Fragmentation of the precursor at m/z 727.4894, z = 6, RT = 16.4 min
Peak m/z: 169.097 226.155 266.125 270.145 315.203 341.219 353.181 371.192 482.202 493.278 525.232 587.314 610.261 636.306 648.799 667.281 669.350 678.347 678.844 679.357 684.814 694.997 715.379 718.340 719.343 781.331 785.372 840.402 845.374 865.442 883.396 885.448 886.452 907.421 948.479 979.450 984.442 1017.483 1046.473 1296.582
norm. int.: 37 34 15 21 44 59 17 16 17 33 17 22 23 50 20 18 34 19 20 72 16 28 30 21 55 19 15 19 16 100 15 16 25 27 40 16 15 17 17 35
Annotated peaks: b2 266.13, b4 482.20, b5 610.26, y11 2+ 648.80, b6 667.28, b7 781.33, y23 3+ 840.40, y29 3+ 1046.47, y11 1296.58
Proposed peptide: HQSEQGNQGQESDSEAEGEDKAAGSKEHIPHTEQQDQEGK
Probability correct: 60%
Measured neutral mass: 4358.893 Da

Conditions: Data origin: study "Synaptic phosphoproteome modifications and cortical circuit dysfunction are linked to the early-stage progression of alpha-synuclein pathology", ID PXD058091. In terms of species, the sample is from Mus musculus. Sample conditions: strain: C57; material: sensorimotor cortex homogenate; treatment: monomeric alpha-synuclein (control); time: 3 months post-injection; extract: phosphopeptide enrichment (PolyMAC). The digesting enzyme was trypsin. MS instrument: Orbitrap Fusion Lumos | fragmentation: HCD.